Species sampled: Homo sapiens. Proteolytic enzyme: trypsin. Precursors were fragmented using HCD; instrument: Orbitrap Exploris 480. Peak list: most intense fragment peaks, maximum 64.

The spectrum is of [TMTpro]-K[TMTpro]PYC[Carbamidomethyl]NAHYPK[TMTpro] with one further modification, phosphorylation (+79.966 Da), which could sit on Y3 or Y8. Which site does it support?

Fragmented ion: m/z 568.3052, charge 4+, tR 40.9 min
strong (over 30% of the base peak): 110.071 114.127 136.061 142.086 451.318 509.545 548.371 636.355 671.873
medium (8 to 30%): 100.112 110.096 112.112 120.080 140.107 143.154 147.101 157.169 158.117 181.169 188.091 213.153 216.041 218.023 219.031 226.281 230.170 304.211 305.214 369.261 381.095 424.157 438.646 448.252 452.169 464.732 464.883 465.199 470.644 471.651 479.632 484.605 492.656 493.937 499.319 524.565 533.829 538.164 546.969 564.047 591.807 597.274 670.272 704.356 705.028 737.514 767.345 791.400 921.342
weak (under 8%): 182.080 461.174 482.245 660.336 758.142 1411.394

So it is Y8: [TMTpro]-K[TMTpro]PYC[Carbamidomethyl]NAHY[Phospho]PK[TMTpro]. The assignment to Y8 agrees with b3++ at 499.319, b5++ at 636.355 and b6++ at 671.873, while the assignment to Y3 does not.

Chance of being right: 0.99
Ions assigned: 451.318 (y1+), 548.371 (y2+), 791.400 (y3+), 464.732 (y4++), 767.345 (y9++), 737.514 (b1+), 369.261 (b1++), 499.319 (b3++), 636.355 (b5++), 671.873 (b6++), 493.937 (b7+++), 564.047 (prec-NH3++++), 110.071 (imm. H), 216.041 (imm. Y(ph)), 305.214 (cleaved tag)